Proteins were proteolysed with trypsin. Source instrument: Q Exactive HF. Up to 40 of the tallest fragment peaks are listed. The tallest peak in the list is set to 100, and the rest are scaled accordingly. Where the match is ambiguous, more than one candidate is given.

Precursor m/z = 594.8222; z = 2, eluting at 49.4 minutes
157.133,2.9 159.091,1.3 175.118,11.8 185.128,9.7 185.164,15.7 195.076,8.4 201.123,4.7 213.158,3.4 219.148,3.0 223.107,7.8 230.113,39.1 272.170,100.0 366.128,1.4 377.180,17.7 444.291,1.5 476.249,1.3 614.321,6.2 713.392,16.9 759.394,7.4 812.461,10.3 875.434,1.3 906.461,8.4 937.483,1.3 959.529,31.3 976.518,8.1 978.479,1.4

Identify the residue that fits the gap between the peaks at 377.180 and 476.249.
The peaks are 99.069 apart, matching valine (V) with residue mass 99.068.

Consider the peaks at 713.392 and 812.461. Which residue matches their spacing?
Measured gap 99.069 versus residue mass 99.068: a match to valine (V).

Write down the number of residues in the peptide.
Length: 10 residues.

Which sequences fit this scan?
TQFVVNLDPR
Posterior probability: 99%

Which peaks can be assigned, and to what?
y1 = 175.12; b2 = 230.11; y2 = 272.17; b3 = 377.18; b4 = 476.25; y5 = 614.32; y6 = 713.39; y7 = 812.46; y8 = 959.53

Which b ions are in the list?
b2, b3 and b4.

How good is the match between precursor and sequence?
The error is 0.0 ppm relative to the theoretical m/z of 594.8222.